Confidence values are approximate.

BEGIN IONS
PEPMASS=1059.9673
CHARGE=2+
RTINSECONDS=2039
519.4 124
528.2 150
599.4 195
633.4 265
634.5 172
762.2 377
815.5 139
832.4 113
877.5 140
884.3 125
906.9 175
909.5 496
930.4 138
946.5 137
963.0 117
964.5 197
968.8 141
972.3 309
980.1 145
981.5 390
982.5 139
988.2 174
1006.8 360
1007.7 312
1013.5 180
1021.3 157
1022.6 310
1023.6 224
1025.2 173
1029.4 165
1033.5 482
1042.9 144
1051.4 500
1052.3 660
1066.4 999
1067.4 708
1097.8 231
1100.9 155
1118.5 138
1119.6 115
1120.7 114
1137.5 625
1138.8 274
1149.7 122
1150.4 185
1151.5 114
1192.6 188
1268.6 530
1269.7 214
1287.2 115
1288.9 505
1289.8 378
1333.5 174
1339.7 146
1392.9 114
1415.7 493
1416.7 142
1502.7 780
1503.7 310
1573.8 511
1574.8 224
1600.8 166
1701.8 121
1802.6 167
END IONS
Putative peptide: GTTGTQASFMDLFENDQEK, near certain
Mods: none; Explained intensity: 43%; Bonds covered: 12 of 18; Protein match: Adenylosuccinate lyase (purB, A0AAC9QVI5); Position in protein: 192-210; Organism: Eubacterium limosum; Observed mass: 2117.920 Da; Order not fixed by the main ion series: G1-T3, G4-T5, D16-K19
Peak labels: 519.4 [y4]; 633.4 [y5]; 762.2 [y6]; 909.5 [y7]; 1022.6 [y8]; 1137.5 [y9]; 1268.6 [y10]; 1415.7 [y11]; 1502.7 [y12]; 1573.8 [y13]; 1701.8 [y14]; 930.4 [y16++]; 1600.8 [b15]; 528.2 [b6-H2O]; 599.4 [b7-H2O]; 964.5 [b10-H2O]; 1192.6 [b12-H2O]; 1339.7 [b13-H2O]; 1051.4 [precursor-H2O++]; 1023.6 [y8 isotope]; 1269.7 [y10 isotope]; 1416.7 [y11 isotope]; 1503.7 [y12 isotope]; 1574.8 [y13 isotope]

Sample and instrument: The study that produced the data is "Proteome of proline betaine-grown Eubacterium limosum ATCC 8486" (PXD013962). Material from Eubacterium limosum was analysed. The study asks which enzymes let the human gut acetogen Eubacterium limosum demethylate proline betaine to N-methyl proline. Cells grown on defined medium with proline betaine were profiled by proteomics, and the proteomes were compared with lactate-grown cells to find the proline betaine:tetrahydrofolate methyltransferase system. Recorded for this sample: strain: ATCC 8486; material: cells; medium: defined medium with 50 mM proline betaine; treatment: growth substrate proline betaine. Proteins were subjected to digestion with trypsin. The instrument was Orbitrap Fusion. The fragment scans are low resolution (about ±0.5 m/z).